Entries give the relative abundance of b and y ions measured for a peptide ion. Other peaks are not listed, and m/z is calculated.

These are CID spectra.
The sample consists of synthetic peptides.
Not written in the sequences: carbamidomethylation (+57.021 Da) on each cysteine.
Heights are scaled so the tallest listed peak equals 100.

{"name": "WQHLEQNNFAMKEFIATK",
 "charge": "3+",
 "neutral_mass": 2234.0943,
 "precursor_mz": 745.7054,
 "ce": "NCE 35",
 "msms": [
  {"mass": 248.160, "intensity": 1, "ann": "y(2)"},
  {"mass": 283.148, "intensity": 1, "ann": "b(4)²⁺"},
  {"mass": 290.179, "intensity": 1, "ann": "y(5)²⁺"},
  {"mass": 315.145, "intensity": 6, "ann": "b(2)"},
  {"mass": 319.198, "intensity": 3, "ann": "y(3)"},
  {"mass": 432.282, "intensity": 3, "ann": "y(4)"},
  {"mass": 452.204, "intensity": 6, "ann": "b(3)"},
  {"mass": 484.268, "intensity": 3, "ann": "y(8)²⁺"},
  {"mass": 525.741, "intensity": 2, "ann": "b(8)²⁺"},
  {"mass": 565.288, "intensity": 6, "ann": "b(4)"},
  {"mass": 579.350, "intensity": 5, "ann": "y(5)"},
  {"mass": 593.320, "intensity": 3, "ann": "y(10)²⁺"},
  {"mass": 599.275, "intensity": 5, "ann": "b(9)²⁺"},
  {"mass": 634.794, "intensity": 2, "ann": "b(10)²⁺"},
  {"mass": 650.342, "intensity": 2, "ann": "y(11)²⁺"},
  {"mass": 694.331, "intensity": 4, "ann": "b(5)"},
  {"mass": 700.314, "intensity": 2, "ann": "b(11)²⁺"},
  {"mass": 707.363, "intensity": 4, "ann": "y(12)²⁺"},
  {"mass": 708.393, "intensity": 8, "ann": "y(6)"},
  {"mass": 771.393, "intensity": 4, "ann": "y(13)²⁺"},
  {"mass": 822.389, "intensity": 2, "ann": "b(6)"},
  {"mass": 835.914, "intensity": 23, "ann": "y(14)²⁺"},
  {"mass": 836.488, "intensity": 23, "ann": "y(7)"},
  {"mass": 892.456, "intensity": 20, "ann": "y(15)²⁺"},
  {"mass": 902.417, "intensity": 4, "ann": "b(14)²⁺"},
  {"mass": 936.432, "intensity": 1, "ann": "b(7)"},
  {"mass": 958.959, "intensity": 2, "ann": "b(15)²⁺"},
  {"mass": 960.985, "intensity": 100, "ann": "y(16)²⁺"},
  {"mass": 967.528, "intensity": 12, "ann": "y(8)"},
  {"mass": 994.478, "intensity": 3, "ann": "b(16)²⁺"},
  {"mass": 1025.015, "intensity": 2, "ann": "y(17)²⁺"},
  {"mass": 1038.565, "intensity": 9, "ann": "y(9)"},
  {"mass": 1045.002, "intensity": 2, "ann": "b(17)²⁺"},
  {"mass": 1050.475, "intensity": 2, "ann": "b(8)"},
  {"mass": 1185.634, "intensity": 2, "ann": "y(10)"},
  {"mass": 1197.544, "intensity": 1, "ann": "b(9)"},
  {"mass": 1268.581, "intensity": 1, "ann": "b(10)"},
  {"mass": 1399.621, "intensity": 1, "ann": "b(11)"},
  {"mass": 1413.719, "intensity": 1, "ann": "y(12)"},
  {"mass": 1541.778, "intensity": 1, "ann": "y(13)"},
  {"mass": 1670.821, "intensity": 1, "ann": "y(14)"}
]}

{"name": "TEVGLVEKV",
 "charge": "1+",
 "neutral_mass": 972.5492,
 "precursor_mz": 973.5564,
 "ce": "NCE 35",
 "msms": [
  {"mass": 330.166, "intensity": 4, "ann": "b(3)"},
  {"mass": 375.224, "intensity": 15, "ann": "y(3)"},
  {"mass": 387.187, "intensity": 4, "ann": "b(4)"},
  {"mass": 474.292, "intensity": 26, "ann": "y(4)"},
  {"mass": 500.271, "intensity": 37, "ann": "b(5)"},
  {"mass": 587.376, "intensity": 11, "ann": "y(5)"},
  {"mass": 599.340, "intensity": 41, "ann": "b(6)"},
  {"mass": 644.398, "intensity": 36, "ann": "y(6)"},
  {"mass": 728.383, "intensity": 55, "ann": "b(7)"},
  {"mass": 743.466, "intensity": 100, "ann": "y(7)"},
  {"mass": 856.477, "intensity": 40, "ann": "b(8)"},
  {"mass": 872.509, "intensity": 2, "ann": "y(8)"}
]}

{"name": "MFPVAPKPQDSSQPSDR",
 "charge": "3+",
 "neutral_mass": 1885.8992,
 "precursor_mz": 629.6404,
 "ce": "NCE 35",
 "msms": [
  {"mass": 189.093, "intensity": 1, "ann": "y(3)²⁺"},
  {"mass": 237.619, "intensity": 1, "ann": "y(4)²⁺"},
  {"mass": 279.116, "intensity": 8, "ann": "b(2)"},
  {"mass": 301.648, "intensity": 1, "ann": "y(5)²⁺"},
  {"mass": 345.164, "intensity": 1, "ann": "y(6)²⁺"},
  {"mass": 376.169, "intensity": 1, "ann": "b(3)"},
  {"mass": 377.178, "intensity": 1, "ann": "y(3)"},
  {"mass": 386.215, "intensity": 1, "ann": "b(7)²⁺"},
  {"mass": 388.680, "intensity": 1, "ann": "y(7)²⁺"},
  {"mass": 446.194, "intensity": 1, "ann": "y(8)²⁺"},
  {"mass": 474.231, "intensity": 4, "ann": "y(4)"},
  {"mass": 475.237, "intensity": 2, "ann": "b(4)"},
  {"mass": 498.770, "intensity": 1, "ann": "b(9)²⁺"},
  {"mass": 510.223, "intensity": 1, "ann": "y(9)²⁺"},
  {"mass": 546.274, "intensity": 4, "ann": "b(5)"},
  {"mass": 556.284, "intensity": 1, "ann": "b(10)²⁺"},
  {"mass": 558.749, "intensity": 1, "ann": "y(10)²⁺"},
  {"mass": 599.800, "intensity": 1, "ann": "b(11)²⁺"},
  {"mass": 602.289, "intensity": 1, "ann": "y(5)"},
  {"mass": 622.797, "intensity": 1, "ann": "y(11)²⁺"},
  {"mass": 671.323, "intensity": 16, "ann": "y(12)²⁺"},
  {"mass": 689.321, "intensity": 1, "ann": "y(6)"},
  {"mass": 706.842, "intensity": 14, "ann": "y(13)²⁺"},
  {"mass": 707.345, "intensity": 14, "ann": "b(13)²⁺"},
  {"mass": 755.872, "intensity": 2, "ann": "b(14)²⁺"},
  {"mass": 756.376, "intensity": 8, "ann": "y(14)²⁺"},
  {"mass": 771.422, "intensity": 1, "ann": "b(7)"},
  {"mass": 776.353, "intensity": 1, "ann": "y(7)"},
  {"mass": 804.902, "intensity": 100, "ann": "y(15)²⁺"},
  {"mass": 868.475, "intensity": 1, "ann": "b(8)"},
  {"mass": 878.437, "intensity": 2, "ann": "y(16)²⁺"},
  {"mass": 891.380, "intensity": 1, "ann": "y(8)"},
  {"mass": 996.534, "intensity": 1, "ann": "b(9)"},
  {"mass": 1019.439, "intensity": 1, "ann": "y(9)"},
  {"mass": 1111.560, "intensity": 1, "ann": "b(10)"},
  {"mass": 1116.492, "intensity": 1, "ann": "y(10)"},
  {"mass": 1198.593, "intensity": 1, "ann": "b(11)"},
  {"mass": 1285.625, "intensity": 1, "ann": "b(12)"},
  {"mass": 1412.676, "intensity": 1, "ann": "y(13)"},
  {"mass": 1413.683, "intensity": 1, "ann": "b(13)"}
]}

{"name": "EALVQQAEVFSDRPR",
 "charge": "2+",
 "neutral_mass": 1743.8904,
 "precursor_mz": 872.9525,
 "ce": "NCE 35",
 "msms": [
  {"mass": 272.172, "intensity": 30, "ann": "y(2)"},
  {"mass": 314.171, "intensity": 5, "ann": "b(3)"},
  {"mass": 413.239, "intensity": 4, "ann": "b(4)"},
  {"mass": 428.273, "intensity": 85, "ann": "y(3)"},
  {"mass": 503.259, "intensity": 4, "ann": "y(8)²⁺"},
  {"mass": 538.778, "intensity": 5, "ann": "y(9)²⁺"},
  {"mass": 541.298, "intensity": 13, "ann": "b(5)"},
  {"mass": 543.300, "intensity": 35, "ann": "y(4)"},
  {"mass": 602.807, "intensity": 23, "ann": "y(10)²⁺"},
  {"mass": 630.332, "intensity": 32, "ann": "y(5)"},
  {"mass": 666.836, "intensity": 20, "ann": "y(11)²⁺"},
  {"mass": 669.357, "intensity": 17, "ann": "b(6)"},
  {"mass": 716.371, "intensity": 21, "ann": "y(12)²⁺"},
  {"mass": 737.370, "intensity": 4, "ann": "b(13)²⁺"},
  {"mass": 740.394, "intensity": 53, "ann": "b(7)"},
  {"mass": 772.913, "intensity": 55, "ann": "y(13)²⁺"},
  {"mass": 777.400, "intensity": 33, "ann": "y(6)"},
  {"mass": 785.897, "intensity": 11, "ann": "b(14)²⁺"},
  {"mass": 808.431, "intensity": 100, "ann": "y(14)²⁺"},
  {"mass": 968.505, "intensity": 19, "ann": "b(9)"},
  {"mass": 1005.511, "intensity": 13, "ann": "y(8)"},
  {"mass": 1076.548, "intensity": 25, "ann": "y(9)"},
  {"mass": 1115.573, "intensity": 40, "ann": "b(10)"},
  {"mass": 1202.605, "intensity": 21, "ann": "b(11)"},
  {"mass": 1317.632, "intensity": 15, "ann": "b(12)"},
  {"mass": 1431.734, "intensity": 4, "ann": "y(12)"},
  {"mass": 1473.733, "intensity": 22, "ann": "b(13)"},
  {"mass": 1615.855, "intensity": 2, "ann": "y(14)"}
]}

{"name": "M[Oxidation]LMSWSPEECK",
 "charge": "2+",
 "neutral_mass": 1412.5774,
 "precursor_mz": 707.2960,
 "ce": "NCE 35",
 "msms": [
  {"mass": 261.127, "intensity": 19, "ann": "b(2)"},
  {"mass": 307.143, "intensity": 9, "ann": "y(2)"},
  {"mass": 331.644, "intensity": 1, "ann": "y(5)²⁺"},
  {"mass": 375.160, "intensity": 1, "ann": "y(6)²⁺"},
  {"mass": 392.167, "intensity": 44, "ann": "b(3)"},
  {"mass": 436.186, "intensity": 5, "ann": "y(3)"},
  {"mass": 468.200, "intensity": 1, "ann": "y(7)²⁺"},
  {"mass": 479.199, "intensity": 13, "ann": "b(4)"},
  {"mass": 511.716, "intensity": 2, "ann": "y(8)²⁺"},
  {"mass": 565.229, "intensity": 3, "ann": "y(4)"},
  {"mass": 577.236, "intensity": 6, "ann": "y(9)²⁺"},
  {"mass": 633.778, "intensity": 2, "ann": "y(10)²⁺"},
  {"mass": 662.281, "intensity": 64, "ann": "y(5)"},
  {"mass": 665.279, "intensity": 27, "ann": "b(5)"},
  {"mass": 749.313, "intensity": 100, "ann": "y(6)"},
  {"mass": 752.311, "intensity": 20, "ann": "b(6)"},
  {"mass": 849.363, "intensity": 1, "ann": "b(7)"},
  {"mass": 935.393, "intensity": 43, "ann": "y(7)"},
  {"mass": 978.406, "intensity": 5, "ann": "b(8)"},
  {"mass": 1022.425, "intensity": 91, "ann": "y(8)"},
  {"mass": 1107.448, "intensity": 13, "ann": "b(9)"},
  {"mass": 1153.465, "intensity": 45, "ann": "y(9)"},
  {"mass": 1266.549, "intensity": 2, "ann": "y(10)"},
  {"mass": 1267.479, "intensity": 4, "ann": "b(10)"}
]}

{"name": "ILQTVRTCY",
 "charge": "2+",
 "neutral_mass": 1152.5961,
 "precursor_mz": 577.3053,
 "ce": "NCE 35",
 "msms": [
  {"mass": 182.081, "intensity": 9, "ann": "y(1)"},
  {"mass": 227.175, "intensity": 44, "ann": "b(2)"},
  {"mass": 300.134, "intensity": 1, "ann": "y(4)²⁺"},
  {"mass": 342.112, "intensity": 18, "ann": "y(2)"},
  {"mass": 355.234, "intensity": 34, "ann": "b(3)"},
  {"mass": 356.229, "intensity": 9, "ann": "b(6)²⁺"},
  {"mass": 400.192, "intensity": 1, "ann": "y(6)²⁺"},
  {"mass": 406.753, "intensity": 2, "ann": "b(7)²⁺"},
  {"mass": 443.159, "intensity": 24, "ann": "y(3)"},
  {"mass": 456.282, "intensity": 21, "ann": "b(4)"},
  {"mass": 464.221, "intensity": 76, "ann": "y(7)²⁺"},
  {"mass": 486.768, "intensity": 43, "ann": "b(8)²⁺"},
  {"mass": 520.763, "intensity": 22, "ann": "y(8)²⁺"},
  {"mass": 555.350, "intensity": 34, "ann": "b(5)"},
  {"mass": 599.261, "intensity": 92, "ann": "y(4)"},
  {"mass": 698.329, "intensity": 36, "ann": "y(5)"},
  {"mass": 711.451, "intensity": 38, "ann": "b(6)"},
  {"mass": 799.377, "intensity": 100, "ann": "y(6)"},
  {"mass": 812.499, "intensity": 23, "ann": "b(7)"},
  {"mass": 927.435, "intensity": 98, "ann": "y(7)"},
  {"mass": 972.530, "intensity": 16, "ann": "b(8)"},
  {"mass": 1040.519, "intensity": 5, "ann": "y(8)"}
]}